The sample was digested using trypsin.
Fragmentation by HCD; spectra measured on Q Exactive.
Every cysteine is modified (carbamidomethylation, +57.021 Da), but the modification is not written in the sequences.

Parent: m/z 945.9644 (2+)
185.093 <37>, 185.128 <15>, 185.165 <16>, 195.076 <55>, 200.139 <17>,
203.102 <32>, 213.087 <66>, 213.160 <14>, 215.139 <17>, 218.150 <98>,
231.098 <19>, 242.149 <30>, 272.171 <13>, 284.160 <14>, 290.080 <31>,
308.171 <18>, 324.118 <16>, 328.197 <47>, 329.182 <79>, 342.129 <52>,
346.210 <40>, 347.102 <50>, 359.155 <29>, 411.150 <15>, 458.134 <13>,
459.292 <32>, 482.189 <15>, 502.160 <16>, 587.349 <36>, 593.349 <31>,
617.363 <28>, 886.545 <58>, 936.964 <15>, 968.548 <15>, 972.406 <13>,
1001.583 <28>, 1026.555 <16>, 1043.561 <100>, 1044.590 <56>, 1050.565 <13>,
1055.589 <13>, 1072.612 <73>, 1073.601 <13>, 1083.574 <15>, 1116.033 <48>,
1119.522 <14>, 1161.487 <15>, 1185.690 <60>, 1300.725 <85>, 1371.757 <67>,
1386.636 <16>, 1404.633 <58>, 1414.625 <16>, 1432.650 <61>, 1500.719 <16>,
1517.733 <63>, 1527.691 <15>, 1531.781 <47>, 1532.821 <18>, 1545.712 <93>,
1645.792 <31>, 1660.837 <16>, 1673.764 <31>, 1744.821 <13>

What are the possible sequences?
1) ETECADLADRLSALQAK: 99%

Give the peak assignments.
185.128 (internal LA), 200.139 (y2-H2O), 203.102 (a2), 213.087 (b2-H2O), 218.150 (y2), 231.098 (b2), 242.149 (internal LQ), 290.080 (internal EC), 328.197 (y3-H2O), 329.182 (y3-NH3), 342.129 (b3-H2O), 346.210 (y3), 347.102 (internal CAD), 459.292 (y4), 502.160 (b4-H2O), 593.349 (y11++), 617.363 (y6), 886.545 (y8), 936.964 (p-H2O++), 1001.583 (y9), 1055.589 (y10-NH3), 1072.612 (y10), 1161.487 (b10), 1185.690 (y11), 1300.725 (y12), 1371.757 (y13), 1414.625 (b13-H2O), 1432.650 (b13), 1517.733 (a14), 1527.691 (b14-H2O), 1531.781 (y14), 1545.712 (b14), 1645.792 (a15), 1660.837 (y15), 1673.764 (b15), 1744.821 (b16)

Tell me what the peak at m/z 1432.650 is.
m/z 1432.650 is due to b13, that is, the first 13 residues (ETECADLADRLSA), charge 1+.

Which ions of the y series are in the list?
y2, y3, y4, y6, y8, y9, y10, y11, y12, y13, y14 and y15.

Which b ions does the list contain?
b2, b10, b13, b14, b15 and b16.